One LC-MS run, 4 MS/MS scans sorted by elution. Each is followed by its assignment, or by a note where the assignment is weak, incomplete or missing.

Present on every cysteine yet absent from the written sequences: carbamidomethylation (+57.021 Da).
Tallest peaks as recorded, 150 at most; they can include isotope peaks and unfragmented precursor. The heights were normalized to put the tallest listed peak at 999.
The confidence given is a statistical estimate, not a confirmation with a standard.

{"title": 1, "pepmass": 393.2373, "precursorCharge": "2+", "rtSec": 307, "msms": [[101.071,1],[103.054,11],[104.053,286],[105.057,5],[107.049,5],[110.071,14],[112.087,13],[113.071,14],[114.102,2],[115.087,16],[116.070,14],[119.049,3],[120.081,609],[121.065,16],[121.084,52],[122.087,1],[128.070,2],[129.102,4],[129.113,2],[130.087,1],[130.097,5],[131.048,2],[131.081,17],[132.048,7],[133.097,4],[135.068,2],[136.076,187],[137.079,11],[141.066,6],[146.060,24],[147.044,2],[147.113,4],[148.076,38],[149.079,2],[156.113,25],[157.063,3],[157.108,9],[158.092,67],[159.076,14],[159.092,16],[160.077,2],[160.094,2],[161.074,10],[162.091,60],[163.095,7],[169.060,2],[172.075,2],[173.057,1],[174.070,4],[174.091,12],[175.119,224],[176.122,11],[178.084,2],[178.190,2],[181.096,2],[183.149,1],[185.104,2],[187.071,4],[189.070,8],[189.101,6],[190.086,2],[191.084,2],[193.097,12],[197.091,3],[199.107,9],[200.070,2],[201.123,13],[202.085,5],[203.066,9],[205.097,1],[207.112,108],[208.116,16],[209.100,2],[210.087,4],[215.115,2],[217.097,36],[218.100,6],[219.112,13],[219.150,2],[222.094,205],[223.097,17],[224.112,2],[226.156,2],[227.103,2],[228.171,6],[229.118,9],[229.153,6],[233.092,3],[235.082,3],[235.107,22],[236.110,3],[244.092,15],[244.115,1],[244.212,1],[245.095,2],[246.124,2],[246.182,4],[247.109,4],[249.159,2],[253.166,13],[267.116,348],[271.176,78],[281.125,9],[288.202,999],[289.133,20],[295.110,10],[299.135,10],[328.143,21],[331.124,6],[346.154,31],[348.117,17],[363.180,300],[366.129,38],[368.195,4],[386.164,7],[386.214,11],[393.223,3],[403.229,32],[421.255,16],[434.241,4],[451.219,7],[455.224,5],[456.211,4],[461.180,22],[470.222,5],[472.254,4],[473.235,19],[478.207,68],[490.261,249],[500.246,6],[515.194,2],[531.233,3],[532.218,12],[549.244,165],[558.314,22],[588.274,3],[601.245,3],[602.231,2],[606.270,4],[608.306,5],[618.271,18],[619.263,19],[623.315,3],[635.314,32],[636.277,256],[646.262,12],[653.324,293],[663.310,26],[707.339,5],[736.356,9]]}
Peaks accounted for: none
Candidate sequences: none found

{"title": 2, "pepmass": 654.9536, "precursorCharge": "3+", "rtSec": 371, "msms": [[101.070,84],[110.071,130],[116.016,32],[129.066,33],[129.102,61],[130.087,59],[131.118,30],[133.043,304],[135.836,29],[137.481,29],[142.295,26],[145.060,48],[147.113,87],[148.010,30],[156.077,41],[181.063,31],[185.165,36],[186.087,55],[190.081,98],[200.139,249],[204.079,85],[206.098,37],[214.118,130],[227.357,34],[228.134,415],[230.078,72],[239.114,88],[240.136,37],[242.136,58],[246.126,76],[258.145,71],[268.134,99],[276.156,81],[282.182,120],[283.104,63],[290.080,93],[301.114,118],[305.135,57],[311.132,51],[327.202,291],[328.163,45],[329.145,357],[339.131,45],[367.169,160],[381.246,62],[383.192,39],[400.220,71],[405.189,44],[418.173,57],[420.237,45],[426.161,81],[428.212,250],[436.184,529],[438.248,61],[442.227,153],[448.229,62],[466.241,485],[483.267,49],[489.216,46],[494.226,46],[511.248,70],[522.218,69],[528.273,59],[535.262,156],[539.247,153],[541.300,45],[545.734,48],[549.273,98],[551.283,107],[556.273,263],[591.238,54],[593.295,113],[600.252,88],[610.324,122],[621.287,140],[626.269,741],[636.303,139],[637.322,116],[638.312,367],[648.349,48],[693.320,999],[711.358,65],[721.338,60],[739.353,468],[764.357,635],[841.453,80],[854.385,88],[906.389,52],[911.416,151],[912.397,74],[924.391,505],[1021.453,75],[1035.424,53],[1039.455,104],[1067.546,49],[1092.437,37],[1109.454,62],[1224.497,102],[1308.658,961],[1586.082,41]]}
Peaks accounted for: none
Candidate sequences: unknown

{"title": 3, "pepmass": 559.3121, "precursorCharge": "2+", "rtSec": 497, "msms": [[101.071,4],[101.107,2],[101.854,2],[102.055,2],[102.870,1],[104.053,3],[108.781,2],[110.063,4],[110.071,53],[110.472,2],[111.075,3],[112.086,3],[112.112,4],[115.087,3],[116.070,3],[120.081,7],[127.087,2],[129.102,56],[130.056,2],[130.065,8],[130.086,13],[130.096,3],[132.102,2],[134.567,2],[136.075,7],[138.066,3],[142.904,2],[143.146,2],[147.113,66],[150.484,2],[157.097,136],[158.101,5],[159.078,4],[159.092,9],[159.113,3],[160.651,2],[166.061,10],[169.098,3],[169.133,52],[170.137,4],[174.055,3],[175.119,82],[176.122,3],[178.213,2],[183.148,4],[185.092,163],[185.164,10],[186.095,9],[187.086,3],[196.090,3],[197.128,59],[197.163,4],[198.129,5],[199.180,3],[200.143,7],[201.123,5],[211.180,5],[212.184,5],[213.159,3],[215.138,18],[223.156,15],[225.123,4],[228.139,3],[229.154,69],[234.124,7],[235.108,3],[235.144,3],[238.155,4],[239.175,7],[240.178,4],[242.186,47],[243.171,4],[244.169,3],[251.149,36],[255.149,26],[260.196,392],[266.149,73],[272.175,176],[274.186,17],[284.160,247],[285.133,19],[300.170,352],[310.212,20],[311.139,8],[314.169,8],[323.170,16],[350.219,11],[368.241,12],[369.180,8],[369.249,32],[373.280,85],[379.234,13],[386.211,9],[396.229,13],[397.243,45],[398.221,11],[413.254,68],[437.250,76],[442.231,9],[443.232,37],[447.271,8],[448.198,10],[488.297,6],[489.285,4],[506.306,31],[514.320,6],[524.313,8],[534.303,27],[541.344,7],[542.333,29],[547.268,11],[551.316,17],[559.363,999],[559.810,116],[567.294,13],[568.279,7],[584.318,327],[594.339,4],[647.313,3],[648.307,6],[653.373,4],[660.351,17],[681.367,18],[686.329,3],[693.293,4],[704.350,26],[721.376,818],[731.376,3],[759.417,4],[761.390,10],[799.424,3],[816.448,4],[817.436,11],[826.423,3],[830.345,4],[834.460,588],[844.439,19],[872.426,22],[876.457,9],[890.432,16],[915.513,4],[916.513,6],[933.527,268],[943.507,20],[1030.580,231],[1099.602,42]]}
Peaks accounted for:
175.119: y1 +R
274.186: y2 +V
437.250: y3 +Y
584.318: y4 +F
721.376: y5 +H
834.460: y6 +L
933.527: y7 +V
1030.580: y8 +P
185.092: b2 +SP
284.160: b3 +V
397.243: b4 +L
534.303: b5 +H
681.367: b6 +F
844.439: b7 +Y
943.507: b8 +V
567.294: y4-NH3
704.350: y5-NH3
817.436: y6-NH3
266.149: b3-H2O
379.234: b4-H2O
826.423: b7-H2O
157.097: a2
369.249: a4
506.306: a5
653.373: a6
169.133: int(PV-CO)
185.164: int(VL-CO)
197.128: int(PV)
213.159: int(VL)
223.156: int(LH-CO)
251.149: int(LH)
285.133: int(HF)
310.212: int(PVL)
311.139: int(FY)
350.219: int(VLH)
398.221: int(LHF)
447.271: int(PVLH)
448.198: int(HFY)
547.268: int(HFYV)
594.339: int(PVLHF)
110.071: imm H
112.086: imm R-NH3
120.081: imm F
136.075: imm Y
111.075: imm H isotope
158.101: a2 isotope
170.137: int(PV-CO) isotope
176.122: y1 isotope
186.095: b2 isotope
198.129: int(PV) isotope
Candidate sequences:
  SPVLHFYVR [0.90]
Chemical formula: C54H80N14O12 | Order taken from the database: none

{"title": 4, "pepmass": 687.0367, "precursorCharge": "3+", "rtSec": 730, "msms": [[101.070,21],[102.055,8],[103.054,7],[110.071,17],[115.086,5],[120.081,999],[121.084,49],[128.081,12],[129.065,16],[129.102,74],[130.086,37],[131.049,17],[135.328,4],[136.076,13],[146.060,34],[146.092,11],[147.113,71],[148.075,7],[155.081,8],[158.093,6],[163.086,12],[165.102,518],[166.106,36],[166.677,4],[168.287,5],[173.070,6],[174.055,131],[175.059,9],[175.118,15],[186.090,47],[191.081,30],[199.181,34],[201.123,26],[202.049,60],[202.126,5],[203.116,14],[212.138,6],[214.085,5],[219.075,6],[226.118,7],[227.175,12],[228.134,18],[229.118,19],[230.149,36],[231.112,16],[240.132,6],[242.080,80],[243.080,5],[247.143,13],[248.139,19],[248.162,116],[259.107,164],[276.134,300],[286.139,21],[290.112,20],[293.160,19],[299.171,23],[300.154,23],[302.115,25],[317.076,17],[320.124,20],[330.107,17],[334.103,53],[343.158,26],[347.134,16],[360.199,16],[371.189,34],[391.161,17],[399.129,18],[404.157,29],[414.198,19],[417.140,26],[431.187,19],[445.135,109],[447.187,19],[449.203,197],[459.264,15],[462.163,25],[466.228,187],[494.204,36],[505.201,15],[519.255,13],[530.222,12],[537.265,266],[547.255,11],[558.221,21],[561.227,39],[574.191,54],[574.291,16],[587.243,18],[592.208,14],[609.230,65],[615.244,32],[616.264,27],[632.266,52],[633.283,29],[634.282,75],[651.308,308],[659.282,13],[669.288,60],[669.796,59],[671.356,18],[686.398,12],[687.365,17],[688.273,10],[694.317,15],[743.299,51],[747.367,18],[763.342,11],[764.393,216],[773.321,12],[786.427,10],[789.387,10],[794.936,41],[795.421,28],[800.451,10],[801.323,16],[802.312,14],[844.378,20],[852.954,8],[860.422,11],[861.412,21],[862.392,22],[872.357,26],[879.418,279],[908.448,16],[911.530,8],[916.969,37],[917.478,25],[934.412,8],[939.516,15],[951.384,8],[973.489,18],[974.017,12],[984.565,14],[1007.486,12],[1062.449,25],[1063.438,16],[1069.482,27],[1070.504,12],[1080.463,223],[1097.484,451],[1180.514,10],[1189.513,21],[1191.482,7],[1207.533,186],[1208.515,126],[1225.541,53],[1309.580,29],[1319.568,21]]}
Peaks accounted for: none
Candidate sequences: not identified

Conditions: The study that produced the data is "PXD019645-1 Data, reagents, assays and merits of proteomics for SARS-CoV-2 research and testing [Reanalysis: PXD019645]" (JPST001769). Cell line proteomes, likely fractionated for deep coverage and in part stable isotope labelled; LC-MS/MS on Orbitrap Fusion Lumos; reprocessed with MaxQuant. The protease used was trypsin. Instrument of acquisition: Orbitrap Fusion Lumos.